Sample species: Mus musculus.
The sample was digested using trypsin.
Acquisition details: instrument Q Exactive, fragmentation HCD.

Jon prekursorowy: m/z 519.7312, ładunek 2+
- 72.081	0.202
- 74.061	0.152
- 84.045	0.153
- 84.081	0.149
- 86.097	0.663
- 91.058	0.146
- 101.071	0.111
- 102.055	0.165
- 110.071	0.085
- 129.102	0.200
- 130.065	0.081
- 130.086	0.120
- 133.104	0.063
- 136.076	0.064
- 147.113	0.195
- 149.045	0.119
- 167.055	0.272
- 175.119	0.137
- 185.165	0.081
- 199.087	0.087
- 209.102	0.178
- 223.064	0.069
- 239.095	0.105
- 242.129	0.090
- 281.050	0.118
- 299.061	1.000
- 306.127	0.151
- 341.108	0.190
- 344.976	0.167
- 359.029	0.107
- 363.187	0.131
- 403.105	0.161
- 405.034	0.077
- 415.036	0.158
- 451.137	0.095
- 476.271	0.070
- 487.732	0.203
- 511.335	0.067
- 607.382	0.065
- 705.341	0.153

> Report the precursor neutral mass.
It comes to 1037.448 Da, via (m/z − 1.00728) × 2.

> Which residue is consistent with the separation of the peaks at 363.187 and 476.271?
Measured gap 113.084 versus residue mass 113.084: a match to leucine or isoleucine (L/I).

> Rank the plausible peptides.
M[Oxidation]WNDLSEK
Conf.: 98%

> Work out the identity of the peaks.
imm E-H2O 84.045; imm K-NH3 84.081; imm L/I 86.097; imm E 102.055; y1-H2O 129.102; y1-NH3 130.086; y1 147.113; a2 306.127; y3 363.187; y4 476.271; precursor-CH4SO++ 487.732; y6 705.341

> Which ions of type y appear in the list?
y1, y3, y4 and y6.

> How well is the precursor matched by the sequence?
Theory gives m/z 519.7317; the error is then -0.9 ppm.

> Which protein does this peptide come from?
Nucleolar transcription factor 1 (Ubtf, A2AWT5), residues 444 to 451.

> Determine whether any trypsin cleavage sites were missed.
Zero missed sites.